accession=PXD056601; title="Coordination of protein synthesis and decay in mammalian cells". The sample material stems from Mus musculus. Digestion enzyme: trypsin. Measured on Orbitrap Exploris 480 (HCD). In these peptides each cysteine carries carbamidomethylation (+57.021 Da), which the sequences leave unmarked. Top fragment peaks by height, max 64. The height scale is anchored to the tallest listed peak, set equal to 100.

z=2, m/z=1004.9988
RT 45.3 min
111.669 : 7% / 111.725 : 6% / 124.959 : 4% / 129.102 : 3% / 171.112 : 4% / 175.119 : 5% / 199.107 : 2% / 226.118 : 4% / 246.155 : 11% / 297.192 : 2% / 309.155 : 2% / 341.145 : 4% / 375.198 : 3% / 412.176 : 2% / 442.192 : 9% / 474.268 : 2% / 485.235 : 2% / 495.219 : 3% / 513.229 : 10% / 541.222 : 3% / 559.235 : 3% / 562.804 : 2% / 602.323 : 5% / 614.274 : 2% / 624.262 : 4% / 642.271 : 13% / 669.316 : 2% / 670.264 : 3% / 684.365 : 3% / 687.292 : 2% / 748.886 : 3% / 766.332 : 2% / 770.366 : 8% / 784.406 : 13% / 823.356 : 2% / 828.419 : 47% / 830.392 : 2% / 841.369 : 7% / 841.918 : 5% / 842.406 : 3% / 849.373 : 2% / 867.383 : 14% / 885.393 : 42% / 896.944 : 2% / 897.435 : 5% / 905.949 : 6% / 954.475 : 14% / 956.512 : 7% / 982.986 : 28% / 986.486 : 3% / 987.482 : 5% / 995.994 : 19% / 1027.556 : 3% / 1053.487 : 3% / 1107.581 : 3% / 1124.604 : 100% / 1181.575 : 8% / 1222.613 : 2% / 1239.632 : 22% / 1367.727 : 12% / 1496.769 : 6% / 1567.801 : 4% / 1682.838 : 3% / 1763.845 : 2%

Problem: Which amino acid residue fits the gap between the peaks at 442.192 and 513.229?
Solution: The step is 71.037; alanine (A) has residue mass 71.037 and matches it.

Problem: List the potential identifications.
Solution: TPQDAEKDPAKPEQVEAR
Probability: 99%

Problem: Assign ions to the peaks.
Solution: y1 +R = 175.119 | y2 +A = 246.155 | y3 +E = 375.198 | y4 +V = 474.268 | y5 +Q = 602.323 | y7 +PE = 828.419 | y8 +K = 956.512 | y9 +A = 1027.556 | y10 +P = 1124.604 | y10^2 = 562.804 | y11 +D = 1239.632 | y12 +K = 1367.727 | y12^2 = 684.365 | y13 +E = 1496.769 | y13^2 = 748.886 | y14 +A = 1567.801 | y14^2 = 784.406 | y15 +D = 1682.838 | y15^2 = 841.918 | y16^2 +Q = 905.949 | y17^2 +P = 954.475 | b2 +TP = 199.107 | b4 +QD = 442.192 | b5 +A = 513.229 | b6 +E = 642.271 | b7 +K = 770.366 | b8 +D = 885.393 | b10 +PA = 1053.487 | b11 +K = 1181.575 | b16 = 1763.845 | y10-NH3 = 1107.581 | y11-NH3 = 1222.613 | y16-H2O^2 = 896.944 | y16-NH3^2 = 897.435 | b3-H2O = 309.155 | b5-H2O = 495.219 | b6-H2O = 624.262 | b8-H2O = 867.383 | a2 = 171.112 | a5 = 485.235 | a6 = 614.274 | parent-H2O^2 = 995.994 | internal PQ = 226.118 | internal PAK = 297.192 | internal PQD = 341.145 | internal PQDAE = 541.222 | internal PQDAEK = 669.316

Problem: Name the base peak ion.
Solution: m/z 1124.604 = y10; the last 10 residues (PAKPEQVEAR), charge 1+.